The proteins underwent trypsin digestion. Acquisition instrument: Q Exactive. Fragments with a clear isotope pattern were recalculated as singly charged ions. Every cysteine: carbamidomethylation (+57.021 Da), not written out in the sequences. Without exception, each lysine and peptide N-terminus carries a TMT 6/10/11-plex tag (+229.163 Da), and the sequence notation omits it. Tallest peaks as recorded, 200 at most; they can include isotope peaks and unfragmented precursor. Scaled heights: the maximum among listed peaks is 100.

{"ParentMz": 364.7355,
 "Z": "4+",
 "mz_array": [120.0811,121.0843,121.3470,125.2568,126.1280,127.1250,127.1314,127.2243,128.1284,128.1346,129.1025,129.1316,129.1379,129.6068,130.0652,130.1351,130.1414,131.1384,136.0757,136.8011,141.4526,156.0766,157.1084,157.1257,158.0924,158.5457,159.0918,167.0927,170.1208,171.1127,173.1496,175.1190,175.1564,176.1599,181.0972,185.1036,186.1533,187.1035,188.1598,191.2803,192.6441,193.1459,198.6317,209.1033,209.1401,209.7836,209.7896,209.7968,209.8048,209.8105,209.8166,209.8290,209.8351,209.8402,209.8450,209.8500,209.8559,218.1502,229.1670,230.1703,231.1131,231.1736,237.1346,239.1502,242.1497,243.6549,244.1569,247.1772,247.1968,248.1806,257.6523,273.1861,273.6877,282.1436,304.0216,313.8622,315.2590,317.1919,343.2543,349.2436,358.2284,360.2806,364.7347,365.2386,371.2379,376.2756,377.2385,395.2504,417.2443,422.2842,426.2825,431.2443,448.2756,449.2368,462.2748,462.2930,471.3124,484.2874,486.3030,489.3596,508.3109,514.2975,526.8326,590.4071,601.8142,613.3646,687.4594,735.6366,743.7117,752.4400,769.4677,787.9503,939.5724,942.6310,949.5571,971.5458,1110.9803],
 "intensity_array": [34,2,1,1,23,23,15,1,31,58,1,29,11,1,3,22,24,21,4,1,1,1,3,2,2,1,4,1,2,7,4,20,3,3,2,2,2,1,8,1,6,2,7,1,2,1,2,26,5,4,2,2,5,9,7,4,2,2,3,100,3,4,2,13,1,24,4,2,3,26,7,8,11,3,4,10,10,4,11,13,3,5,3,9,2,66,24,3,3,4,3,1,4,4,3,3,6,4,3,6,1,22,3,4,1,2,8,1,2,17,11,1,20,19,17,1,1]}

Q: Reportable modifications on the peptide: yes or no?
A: No, none.

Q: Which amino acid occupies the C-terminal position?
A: Lysine [K].

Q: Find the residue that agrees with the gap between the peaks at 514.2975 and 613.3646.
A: The gap is 99.0671, which matches valine (V), residue mass 99.0684.

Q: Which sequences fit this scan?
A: FHVRPTLK
Reliability: 0.99
Competing matches: none found

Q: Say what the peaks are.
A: 120.0811 [imm F] | 121.0843 [imm F iso1] | 126.1280 [reporter] | 127.1250 [reporter] | 127.1314 [reporter] | 128.1284 [reporter] | 128.1346 [reporter] | 129.1316 [reporter] | 129.1379 [reporter] | 130.1351 [reporter] | 130.1414 [reporter] | 131.1384 [reporter] | 230.1703 [whole tag] | 231.1736 [whole tag iso1] | 257.6523 [b2++] | 349.2436 [a1] | 364.7347 [precursor++++] | 376.2756 [y1] | 377.2385 [b1] | 422.2842 [y5++] | 484.2874 [b6++] | 486.3030 [a2] | 489.3596 [y2] | 514.2975 [b2] | 590.4071 [y3] | 613.3646 [b3] | 687.4594 [y4] | 752.4400 [b4-NH3] | 769.4677 [b4] | 942.6310 [y6] | 949.5571 [b6-H2O]